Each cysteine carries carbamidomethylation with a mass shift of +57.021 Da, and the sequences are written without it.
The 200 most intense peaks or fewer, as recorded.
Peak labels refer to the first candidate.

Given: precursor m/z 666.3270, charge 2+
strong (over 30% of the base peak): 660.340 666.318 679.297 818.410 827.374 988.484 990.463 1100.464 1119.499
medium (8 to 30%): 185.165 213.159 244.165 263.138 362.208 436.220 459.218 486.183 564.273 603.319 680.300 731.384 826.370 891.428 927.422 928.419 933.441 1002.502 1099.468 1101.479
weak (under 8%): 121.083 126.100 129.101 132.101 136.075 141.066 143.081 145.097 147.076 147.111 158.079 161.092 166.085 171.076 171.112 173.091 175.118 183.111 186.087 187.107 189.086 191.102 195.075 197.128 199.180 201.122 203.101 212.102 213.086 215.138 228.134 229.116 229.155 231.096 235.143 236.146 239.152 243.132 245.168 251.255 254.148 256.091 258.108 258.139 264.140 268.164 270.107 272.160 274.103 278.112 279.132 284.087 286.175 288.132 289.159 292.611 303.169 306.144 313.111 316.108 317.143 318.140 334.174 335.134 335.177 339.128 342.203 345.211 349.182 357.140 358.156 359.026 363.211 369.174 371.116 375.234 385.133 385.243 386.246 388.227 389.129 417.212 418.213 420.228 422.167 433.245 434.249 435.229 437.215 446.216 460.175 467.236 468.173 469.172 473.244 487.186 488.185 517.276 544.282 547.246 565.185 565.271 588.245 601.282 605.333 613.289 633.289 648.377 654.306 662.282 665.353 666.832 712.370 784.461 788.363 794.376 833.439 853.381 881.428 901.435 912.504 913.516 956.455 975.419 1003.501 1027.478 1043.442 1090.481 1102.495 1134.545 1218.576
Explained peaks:
mz,ion
175.118,y1
289.159,y3
388.227,y4
603.319,y7
660.340,y8
731.384,y9
818.410,y10
933.441,y11
990.463,y12
1119.499,y13
1218.576,y14
213.159,b2
342.203,b3
601.282,b6
654.306,b7-H2O
185.165,a2
186.087,internal-AGG
228.134,internal-AVG
256.091,internal-DSA-H2O
274.103,internal-DSA
389.129,internal-EGDS
Proposed sequence: IVEGDSAGGSAVGGR (strong)
Modifications: none
Molecular formula: C53H90N18O22
Termini: one end was not made by the enzyme

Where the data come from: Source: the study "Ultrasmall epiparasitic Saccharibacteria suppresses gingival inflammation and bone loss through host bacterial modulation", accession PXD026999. Source species: Schaalia odontolytica. The sample: material: cell wall; medium: brain heart infusion (BHI) broth; time: 24 h growth; extract: mutanolysin-released cell wall proteins. Proteins were subjected to digestion with trypsin. MS instrument: Orbitrap Fusion.